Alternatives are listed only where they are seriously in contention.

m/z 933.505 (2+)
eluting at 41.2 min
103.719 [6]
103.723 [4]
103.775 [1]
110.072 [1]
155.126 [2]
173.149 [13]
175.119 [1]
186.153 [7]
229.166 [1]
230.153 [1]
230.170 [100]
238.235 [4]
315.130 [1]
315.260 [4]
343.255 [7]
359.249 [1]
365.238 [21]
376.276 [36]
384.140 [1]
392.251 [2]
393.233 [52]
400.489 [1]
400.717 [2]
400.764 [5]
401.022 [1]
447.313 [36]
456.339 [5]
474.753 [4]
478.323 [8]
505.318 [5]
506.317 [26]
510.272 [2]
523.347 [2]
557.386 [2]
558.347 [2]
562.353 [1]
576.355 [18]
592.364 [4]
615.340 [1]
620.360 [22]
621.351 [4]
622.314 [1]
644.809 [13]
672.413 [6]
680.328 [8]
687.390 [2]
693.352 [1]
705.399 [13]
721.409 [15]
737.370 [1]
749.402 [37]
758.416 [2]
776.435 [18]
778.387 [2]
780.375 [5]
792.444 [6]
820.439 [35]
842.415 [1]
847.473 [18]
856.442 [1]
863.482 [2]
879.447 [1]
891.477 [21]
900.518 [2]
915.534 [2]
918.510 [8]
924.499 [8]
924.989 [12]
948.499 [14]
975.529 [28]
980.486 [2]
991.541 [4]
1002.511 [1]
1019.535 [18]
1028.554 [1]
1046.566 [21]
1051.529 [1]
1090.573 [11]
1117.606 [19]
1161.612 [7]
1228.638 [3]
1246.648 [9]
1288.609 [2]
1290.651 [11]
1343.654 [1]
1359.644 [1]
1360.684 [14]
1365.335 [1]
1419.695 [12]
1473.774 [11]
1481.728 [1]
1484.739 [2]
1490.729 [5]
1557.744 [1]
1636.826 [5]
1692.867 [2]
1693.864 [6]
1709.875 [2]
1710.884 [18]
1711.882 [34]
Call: (+229.16)-YLNEAAGAAAEEAK(+229.16) - near certain, 99%
Bonds covered: 13 of 13; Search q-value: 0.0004; Protein's organism: Rattus norvegicus; Measured neutral mass: 1864.995 Da; Stretches of unproven order: none
Peaks accounted for:
y1 +K(+229.16)	376.276
y2 +A	447.313
y3 +E	576.355
y4 +E	705.399
y5 +A	776.435
y6 +A	847.473
y7 +A	918.510
y8 +G	975.529
y9 +A	1046.566
y10 +A	1117.606
y11 +E	1246.648
y12 +N	1360.684
y13 +L	1473.774
b1 +(+229.16)-Y	393.233
b2 +L	506.317
b3 +N	620.360
b4 +E	749.402
b5 +A	820.439
b6 +A	891.477
b7 +G	948.499
b8 +A	1019.535
b9 +A	1090.573
b10 +A	1161.612
b11 +E	1290.651
b12 +E	1419.695
b13 +A	1490.729
y1-NH3	359.249
y3-H2O	558.347
y4-H2O	687.390
y9-H2O	1028.554
y11-H2O	1228.638
y12-NH3	1343.654
b8-NH3	1002.511
a1	365.238
a2	478.323
a3	592.364
a4	721.409
a5	792.444
a6	863.482
a8	991.541
precursor-H2O 2+	924.499
precursor-NH3 2+	924.989
internal NEA	315.130
tag ion	230.170

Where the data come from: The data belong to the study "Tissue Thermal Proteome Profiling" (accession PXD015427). The sample originates from Rattus norvegicus. Digested with trypsin. Acquisition details: instrument Q Exactive, fragmentation HCD.